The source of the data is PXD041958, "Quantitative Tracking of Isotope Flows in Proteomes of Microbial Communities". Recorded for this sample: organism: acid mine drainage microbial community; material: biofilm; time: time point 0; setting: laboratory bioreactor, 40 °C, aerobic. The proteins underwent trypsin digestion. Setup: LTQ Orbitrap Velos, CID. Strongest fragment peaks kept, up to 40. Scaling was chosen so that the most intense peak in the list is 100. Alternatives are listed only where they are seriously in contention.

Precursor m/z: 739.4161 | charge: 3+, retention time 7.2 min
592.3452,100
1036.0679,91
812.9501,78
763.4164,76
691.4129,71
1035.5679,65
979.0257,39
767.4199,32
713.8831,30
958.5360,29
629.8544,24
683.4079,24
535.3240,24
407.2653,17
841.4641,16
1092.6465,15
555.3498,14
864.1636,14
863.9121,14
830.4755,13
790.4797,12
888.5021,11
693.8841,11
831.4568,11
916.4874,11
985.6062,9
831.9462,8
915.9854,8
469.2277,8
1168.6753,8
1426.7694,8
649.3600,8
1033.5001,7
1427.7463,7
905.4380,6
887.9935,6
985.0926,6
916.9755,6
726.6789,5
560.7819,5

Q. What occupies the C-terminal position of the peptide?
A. Lysine, symbol K.

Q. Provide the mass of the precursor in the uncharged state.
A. Using (m/z − 1.00728) × 3, the mass is 2215.226 Da.

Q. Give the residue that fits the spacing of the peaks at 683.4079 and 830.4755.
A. It works out to 147.0676, which fits phenylalanine (F) (residue mass 147.0684).

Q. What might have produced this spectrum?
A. LGSLALQFGAPIEEVVGQFIK
Probability: 0.99

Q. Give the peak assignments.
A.
| m/z | ion |
|---|---|
| 407.2653 | y3 |
| 469.2277 | internal PIEE |
| 535.3240 | y4 |
| 555.3498 | b6 |
| 592.3452 | y5 |
| 629.8544 | y11(2+) |
| 683.4079 | b7 |
| 691.4129 | y6 |
| 693.8841 | y13(2+) |
| 767.4199 | y14(2+) |
| 790.4797 | y7 |
| 830.4755 | b8 |
| 887.9935 | y16(2+) |
| 888.5021 | y16(2+) M+1 |
| 958.5360 | b10 |
| 1168.6753 | b12 |
| 1426.7694 | b14 |

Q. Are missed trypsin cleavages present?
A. No.

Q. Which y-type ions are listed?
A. y3, y4, y5, y6, y7, y11, y13, y14 and y16.

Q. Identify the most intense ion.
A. m/z 592.3452 is due to y5, that is, the last 5 residues (GQFIK), charge 1+.